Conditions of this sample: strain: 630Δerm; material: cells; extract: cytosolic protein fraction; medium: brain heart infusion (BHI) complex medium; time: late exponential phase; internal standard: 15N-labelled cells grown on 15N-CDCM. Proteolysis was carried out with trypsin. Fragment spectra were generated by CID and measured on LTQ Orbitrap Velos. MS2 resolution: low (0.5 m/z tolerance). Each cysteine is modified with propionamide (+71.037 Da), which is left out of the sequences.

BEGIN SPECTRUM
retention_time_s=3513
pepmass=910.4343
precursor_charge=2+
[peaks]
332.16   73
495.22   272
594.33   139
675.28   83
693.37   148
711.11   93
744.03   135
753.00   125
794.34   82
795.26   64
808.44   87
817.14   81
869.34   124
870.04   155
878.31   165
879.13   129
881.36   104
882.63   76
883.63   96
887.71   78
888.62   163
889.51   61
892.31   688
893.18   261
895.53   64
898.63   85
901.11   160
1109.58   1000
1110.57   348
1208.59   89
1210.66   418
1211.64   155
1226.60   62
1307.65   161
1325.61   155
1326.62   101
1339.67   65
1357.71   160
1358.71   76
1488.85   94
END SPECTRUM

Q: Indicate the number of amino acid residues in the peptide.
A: The peptide has 16 residues.

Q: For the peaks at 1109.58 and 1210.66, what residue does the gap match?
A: The spacing comes out at 101.08. That corresponds to threonine (T), residue mass 101.05.

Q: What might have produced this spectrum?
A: VSEFM[Oxidation]TPMSSIVYANK (prob. 0.99)

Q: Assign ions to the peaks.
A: 332.16 [y3+]; 495.22 [y4+]; 594.33 [y5+]; 693.37 [b6-H2O+]; 744.03 [y13-H2O++]; 753.00 [y13++]; 794.34 [y7+]; 808.44 [b7+]; 881.36 [y8+]; 1109.58 [y10+]; 1110.57 [y10+ M+1]; 1208.59 [b11-H2O+]; 1210.66 [y11+]; 1211.64 [y11+ M+1]; 1226.60 [b11+]; 1307.65 [b12-H2O+]; 1325.61 [b12+]; 1326.62 [b12+ M+1]; 1339.67 [y12-H2O+]; 1357.71 [y12+]; 1358.71 [y12+ M+1]

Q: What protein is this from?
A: Inositol-5'-monophosphate dehydrogenase (IMP dehydrogenase) (IMPDH) (IMPD) (guaB, Q185K9), residues 163 to 178.

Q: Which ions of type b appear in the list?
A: b7, b11 and b12.

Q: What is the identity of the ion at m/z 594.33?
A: You are looking at y5+ at m/z 594.33, which corresponds to the last 5 residues (VYANK), charge 1+.